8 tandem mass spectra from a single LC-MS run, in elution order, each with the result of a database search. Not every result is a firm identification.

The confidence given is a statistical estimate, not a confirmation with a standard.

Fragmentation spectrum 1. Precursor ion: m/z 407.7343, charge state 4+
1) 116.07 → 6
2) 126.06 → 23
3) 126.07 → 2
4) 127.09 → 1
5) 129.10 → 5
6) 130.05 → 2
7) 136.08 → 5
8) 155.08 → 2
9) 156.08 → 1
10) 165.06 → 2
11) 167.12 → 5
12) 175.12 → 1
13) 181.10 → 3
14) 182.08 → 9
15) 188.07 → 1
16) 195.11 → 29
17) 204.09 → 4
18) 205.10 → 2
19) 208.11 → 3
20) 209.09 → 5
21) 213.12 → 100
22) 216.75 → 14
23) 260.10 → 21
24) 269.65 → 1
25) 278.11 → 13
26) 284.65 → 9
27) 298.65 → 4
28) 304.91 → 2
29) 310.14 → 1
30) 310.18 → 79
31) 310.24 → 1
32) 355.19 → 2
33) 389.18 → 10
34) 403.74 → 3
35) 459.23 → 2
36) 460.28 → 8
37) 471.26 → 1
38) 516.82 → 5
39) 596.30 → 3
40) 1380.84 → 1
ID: SGRSAHLISKYRPR
Match probability: 0.90
Fragment matches:
136.08,imm(Y)
175.12,y1
298.65,b6++
355.19,b7++
403.74,y6++
459.23,b5
460.28,y7++
516.82,y8++
596.30,b6

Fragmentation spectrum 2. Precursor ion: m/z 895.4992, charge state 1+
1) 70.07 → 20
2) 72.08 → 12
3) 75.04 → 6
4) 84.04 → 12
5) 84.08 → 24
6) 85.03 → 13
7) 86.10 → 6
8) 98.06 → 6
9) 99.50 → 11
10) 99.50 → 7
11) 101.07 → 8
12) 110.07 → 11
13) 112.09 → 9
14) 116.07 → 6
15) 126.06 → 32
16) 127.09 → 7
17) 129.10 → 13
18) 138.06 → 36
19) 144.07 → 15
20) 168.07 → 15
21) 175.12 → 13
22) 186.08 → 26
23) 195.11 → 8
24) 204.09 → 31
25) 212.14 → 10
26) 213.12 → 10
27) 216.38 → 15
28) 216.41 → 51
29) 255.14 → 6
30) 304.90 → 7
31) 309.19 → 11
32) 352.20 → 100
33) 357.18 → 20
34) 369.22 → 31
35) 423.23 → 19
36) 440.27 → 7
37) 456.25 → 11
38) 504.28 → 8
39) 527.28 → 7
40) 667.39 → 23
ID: VEQVAPPR
Match probability: 0.99
Fragment matches:
70.07,imm(P)
72.08,imm(V)
84.04,imm(E-H2O)
101.07,imm(Q)
112.09,imm(R-NH3)
175.12,y1
357.18,b3
369.22,y3
423.23,y4-NH3
440.27,y4
456.25,b4
527.28,b5
667.39,y6

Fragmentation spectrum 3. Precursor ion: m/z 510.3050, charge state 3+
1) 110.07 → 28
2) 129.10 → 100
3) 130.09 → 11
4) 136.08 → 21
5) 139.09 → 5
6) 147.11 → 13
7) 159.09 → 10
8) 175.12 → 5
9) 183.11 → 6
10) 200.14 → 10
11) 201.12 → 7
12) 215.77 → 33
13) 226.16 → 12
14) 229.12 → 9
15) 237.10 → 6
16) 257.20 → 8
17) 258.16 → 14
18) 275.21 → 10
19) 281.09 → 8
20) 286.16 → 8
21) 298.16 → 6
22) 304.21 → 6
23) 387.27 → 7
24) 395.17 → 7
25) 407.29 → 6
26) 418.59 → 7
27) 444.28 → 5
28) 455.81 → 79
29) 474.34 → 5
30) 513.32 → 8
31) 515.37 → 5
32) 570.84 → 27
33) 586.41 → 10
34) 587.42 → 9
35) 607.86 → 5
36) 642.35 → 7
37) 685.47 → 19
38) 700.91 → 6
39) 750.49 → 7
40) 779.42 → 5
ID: KWVLDHYLAKKK
Match probability: 0.99
Fragment matches:
110.07,imm(H)
129.10,y1-H2O
130.09,y1-NH3
136.08,imm(Y)
147.11,y1
159.09,imm(W)
257.20,y2-H2O
275.21,y2
298.16,b2-NH3
444.28,y7++
474.34,y4
587.42,y5
607.86,y10++
642.35,b5
700.91,y11++
750.49,y6
779.42,b6

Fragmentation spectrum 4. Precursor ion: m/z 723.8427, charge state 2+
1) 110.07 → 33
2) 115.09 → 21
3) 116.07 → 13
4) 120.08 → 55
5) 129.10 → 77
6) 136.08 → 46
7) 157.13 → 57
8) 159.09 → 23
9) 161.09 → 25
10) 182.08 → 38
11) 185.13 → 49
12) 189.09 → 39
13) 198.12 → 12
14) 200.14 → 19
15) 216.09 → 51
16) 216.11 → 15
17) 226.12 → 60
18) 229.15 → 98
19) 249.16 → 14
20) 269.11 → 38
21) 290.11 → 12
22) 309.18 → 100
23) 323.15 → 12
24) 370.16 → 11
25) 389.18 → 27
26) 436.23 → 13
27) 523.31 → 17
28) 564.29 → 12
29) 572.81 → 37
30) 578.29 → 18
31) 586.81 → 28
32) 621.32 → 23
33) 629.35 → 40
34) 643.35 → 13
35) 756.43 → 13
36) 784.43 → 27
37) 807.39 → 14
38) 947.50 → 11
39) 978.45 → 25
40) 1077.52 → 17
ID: GAGHLGGAWNGVTSY
Match probability: 0.99
Fragment matches:
110.07,imm(H)
136.08,imm(Y)
159.09,imm(W)
182.08,y1
269.11,y2
323.15,b4
370.16,y3
436.23,b5
621.32,b8
807.39,b9
978.45,b11
1077.52,b12

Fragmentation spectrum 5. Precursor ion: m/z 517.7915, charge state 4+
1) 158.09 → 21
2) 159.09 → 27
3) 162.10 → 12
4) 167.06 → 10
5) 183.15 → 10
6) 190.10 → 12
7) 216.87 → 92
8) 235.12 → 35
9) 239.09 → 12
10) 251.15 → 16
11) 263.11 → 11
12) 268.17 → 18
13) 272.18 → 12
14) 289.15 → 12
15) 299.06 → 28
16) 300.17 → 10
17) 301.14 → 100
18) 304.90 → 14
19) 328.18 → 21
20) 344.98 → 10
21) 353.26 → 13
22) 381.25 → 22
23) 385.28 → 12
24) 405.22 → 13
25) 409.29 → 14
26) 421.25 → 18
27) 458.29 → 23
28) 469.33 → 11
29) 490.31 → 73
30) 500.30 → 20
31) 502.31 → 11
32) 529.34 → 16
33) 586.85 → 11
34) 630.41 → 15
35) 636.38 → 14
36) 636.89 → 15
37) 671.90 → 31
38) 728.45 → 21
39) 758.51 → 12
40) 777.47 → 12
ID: NAWGSPLAVDLWKKKRAQ
Match probability: 0.90
Fragment matches:
158.09,a2
159.09,imm(W)
381.25,PLAV internal
502.31,y4
529.34,y8++
586.85,y9++
630.41,y5
636.38,y10++
636.89,y10++ M+1
671.90,y11++
728.45,y12++
758.51,y6

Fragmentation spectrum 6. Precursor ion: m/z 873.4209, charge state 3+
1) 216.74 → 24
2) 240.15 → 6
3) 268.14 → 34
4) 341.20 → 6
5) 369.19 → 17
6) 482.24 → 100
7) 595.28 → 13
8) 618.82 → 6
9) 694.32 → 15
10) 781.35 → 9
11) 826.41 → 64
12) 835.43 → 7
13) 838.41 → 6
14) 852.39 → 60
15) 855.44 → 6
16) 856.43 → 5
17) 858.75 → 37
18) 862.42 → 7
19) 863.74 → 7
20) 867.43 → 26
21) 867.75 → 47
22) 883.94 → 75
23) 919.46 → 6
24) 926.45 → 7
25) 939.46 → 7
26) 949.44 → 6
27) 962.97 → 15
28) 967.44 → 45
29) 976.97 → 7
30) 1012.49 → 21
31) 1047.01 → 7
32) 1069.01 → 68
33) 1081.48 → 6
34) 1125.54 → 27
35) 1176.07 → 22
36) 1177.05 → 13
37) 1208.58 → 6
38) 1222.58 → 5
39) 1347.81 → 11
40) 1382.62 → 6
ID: [-17.0265]-QRTPEATAEIRSLTNDASPDGSYR
Match probability: 0.99
Fragment matches:
240.15,a2
268.14,b2
341.20,a3
369.19,b3
482.24,y4
595.28,b5
618.82,b11++
694.32,y6
781.35,y7
826.41,y15++
838.41,b8
852.39,y8
867.43,parent-H2O+++
867.75,parent-NH3+++
883.94,b16++
919.46,b17++
926.45,y17++
939.46,a9
949.44,b9-H2O
962.97,b18++
967.44,b9
976.97,y18++
1012.49,y19++
1069.01,b20++
1125.54,y21++
1176.07,y22++
1222.58,b23++
1382.62,y13

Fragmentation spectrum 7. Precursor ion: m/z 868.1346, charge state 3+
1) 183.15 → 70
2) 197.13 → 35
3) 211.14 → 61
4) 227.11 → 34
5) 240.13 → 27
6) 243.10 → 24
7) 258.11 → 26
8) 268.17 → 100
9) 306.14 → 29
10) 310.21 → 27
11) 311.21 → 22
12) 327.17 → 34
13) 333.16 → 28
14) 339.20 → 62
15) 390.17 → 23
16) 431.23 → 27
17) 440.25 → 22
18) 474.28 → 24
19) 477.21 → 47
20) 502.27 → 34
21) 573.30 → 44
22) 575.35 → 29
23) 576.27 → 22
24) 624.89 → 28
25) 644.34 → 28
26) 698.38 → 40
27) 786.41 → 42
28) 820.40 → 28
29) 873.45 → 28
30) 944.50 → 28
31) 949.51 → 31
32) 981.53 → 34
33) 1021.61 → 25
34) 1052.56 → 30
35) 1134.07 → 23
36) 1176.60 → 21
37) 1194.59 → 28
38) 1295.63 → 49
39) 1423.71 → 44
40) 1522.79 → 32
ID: [+42.0106]-AEQKKAPLLKVQEDFEKNIQGF
Match probability: 0.90
Fragment matches:
243.10,b2
333.16,y3-H2O
575.35,b10++
624.89,b11++
698.38,b6
944.50,y16-NH3++
1021.61,b9
1052.56,y18++

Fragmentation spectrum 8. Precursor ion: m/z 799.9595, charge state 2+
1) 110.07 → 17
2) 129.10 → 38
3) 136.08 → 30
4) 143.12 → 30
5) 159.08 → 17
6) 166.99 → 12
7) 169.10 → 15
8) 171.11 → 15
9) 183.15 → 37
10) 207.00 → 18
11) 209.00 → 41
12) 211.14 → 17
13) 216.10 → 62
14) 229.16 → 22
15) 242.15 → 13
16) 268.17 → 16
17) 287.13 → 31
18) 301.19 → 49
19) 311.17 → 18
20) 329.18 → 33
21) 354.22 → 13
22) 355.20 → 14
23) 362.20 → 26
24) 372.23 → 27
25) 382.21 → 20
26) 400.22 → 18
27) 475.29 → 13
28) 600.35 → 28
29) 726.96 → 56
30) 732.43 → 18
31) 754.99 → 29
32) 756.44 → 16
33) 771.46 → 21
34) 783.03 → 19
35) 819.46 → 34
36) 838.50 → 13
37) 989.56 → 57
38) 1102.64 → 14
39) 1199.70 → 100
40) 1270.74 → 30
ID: SAGLAPIGLSSGLLSQK
Match probability: 0.50
Could also be: SAGIAPIGLSSGLISQK (prob. 0.50)
Fragment matches (best match):
129.10,y1-H2O
143.12,GL-CO internal
159.08,b2
169.10,AP internal
171.11,GL internal
183.15,PI-CO internal
211.14,PI internal
216.10,b3
242.15,AGL internal
268.17,PIG internal
301.19,a4
311.17,b4-H2O
329.18,b4
362.20,y3
372.23,a5
382.21,b5-H2O
400.22,b5
475.29,y4
600.35,y12++
732.43,y7
756.44,y16++
819.46,y8
989.56,y10
1102.64,y11
1199.70,y12
1270.74,y13

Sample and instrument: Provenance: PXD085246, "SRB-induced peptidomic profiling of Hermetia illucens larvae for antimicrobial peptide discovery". Taxonomy: Hermetia illucens. The study looks for antimicrobial peptides that black soldier fly larvae make when challenged with the sulfate-reducing bacterium Desulfovibrio vulgaris. Fifth-instar larvae injected with D. vulgaris were compared with untreated control larvae by peptidomics, and upregulated peptides were screened as antimicrobial candidates. Sample details: material: whole larvae; time: fifth-instar larvae, 24 h after challenge; treatment: untreated control; extract: 8 M urea lysate, ultrafiltration filtrate (peptides). Undigested sample; no protease applied. Instrument = Q Exactive HF-X; fragmentation = HCD.